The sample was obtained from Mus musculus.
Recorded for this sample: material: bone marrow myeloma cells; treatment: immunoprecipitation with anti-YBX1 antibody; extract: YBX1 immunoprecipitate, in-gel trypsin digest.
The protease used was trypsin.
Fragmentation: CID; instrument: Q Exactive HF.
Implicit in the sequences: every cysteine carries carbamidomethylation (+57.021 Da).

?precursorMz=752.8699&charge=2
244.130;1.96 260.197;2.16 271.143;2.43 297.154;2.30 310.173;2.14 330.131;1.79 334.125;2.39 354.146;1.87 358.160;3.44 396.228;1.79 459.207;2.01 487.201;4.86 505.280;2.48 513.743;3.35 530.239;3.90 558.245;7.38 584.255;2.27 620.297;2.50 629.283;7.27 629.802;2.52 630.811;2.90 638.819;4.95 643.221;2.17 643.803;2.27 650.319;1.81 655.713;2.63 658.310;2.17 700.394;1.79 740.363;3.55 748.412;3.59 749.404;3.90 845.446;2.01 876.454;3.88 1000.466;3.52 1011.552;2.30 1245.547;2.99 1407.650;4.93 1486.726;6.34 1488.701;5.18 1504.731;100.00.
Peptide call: VEEEAAQK[Formyl]NM[Oxidation]ALK, 0.80
Neutral mass: 1503.725 Da
Ions assigned:
* 1504.731 = prec
* 558.245 = b5
* 629.283 = b6
* 638.819 = y11 2+
* 487.201 = b4
* 876.454 = y7
* 748.412 = y6
* 358.160 = b3
* 1245.547 = b11
* 629.802 = y11-H2O 2+
* 260.197 = y2
* 459.207 = a4